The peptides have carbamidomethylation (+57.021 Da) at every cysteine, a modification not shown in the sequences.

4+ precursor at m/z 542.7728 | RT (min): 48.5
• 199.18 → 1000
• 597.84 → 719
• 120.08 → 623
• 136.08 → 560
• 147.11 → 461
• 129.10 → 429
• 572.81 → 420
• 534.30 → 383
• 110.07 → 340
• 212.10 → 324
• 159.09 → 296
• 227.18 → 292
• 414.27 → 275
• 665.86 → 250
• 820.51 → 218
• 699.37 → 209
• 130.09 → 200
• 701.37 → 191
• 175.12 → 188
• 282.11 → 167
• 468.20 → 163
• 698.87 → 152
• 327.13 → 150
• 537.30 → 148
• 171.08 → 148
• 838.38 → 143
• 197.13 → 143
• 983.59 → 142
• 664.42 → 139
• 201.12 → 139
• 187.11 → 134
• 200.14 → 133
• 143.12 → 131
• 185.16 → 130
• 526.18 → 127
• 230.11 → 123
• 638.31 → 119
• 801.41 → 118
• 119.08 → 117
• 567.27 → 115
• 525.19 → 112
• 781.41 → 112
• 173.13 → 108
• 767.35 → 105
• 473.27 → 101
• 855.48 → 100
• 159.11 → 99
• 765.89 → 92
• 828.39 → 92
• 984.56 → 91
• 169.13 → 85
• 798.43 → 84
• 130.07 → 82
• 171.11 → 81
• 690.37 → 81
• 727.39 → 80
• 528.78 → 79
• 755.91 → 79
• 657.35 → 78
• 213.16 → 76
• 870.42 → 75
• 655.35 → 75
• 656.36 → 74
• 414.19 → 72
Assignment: HMQAVAEAWAQLQGSSAARR
Probability correct: 0.90
PTMs: none | Theoretical neutral mass: 2167.0705 Da | Matched intensity: 27% | Bond coverage: 9 of 19
Peaks accounted for: 572.81: y11^2, 110.07: immonium H, 212.10: SAA-H2O internal, 159.09: immonium W, 665.86: y12^2, 701.37: y13^2, 175.12: y1, 468.20: b4, 537.30: y10^2, 838.38: b8, 230.11: SAA internal, 638.31: b6, 801.41: y15^2, 567.27: b5, 767.35: b7, 473.27: y9^2, 765.89: y14^2, 528.78: y10-NH3^2, 657.35: y12-NH3^2

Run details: Organisms in this study: Homo sapiens and Mus musculus. Experimental condition: strain: C57BL/6; material: cerebellum; genotype: Sacs knockout; extract: whole tissue lysate (8 M urea); method: Orbitrap Exploris 480. Protease: trypsin. How were the ions fragmented? By HCD.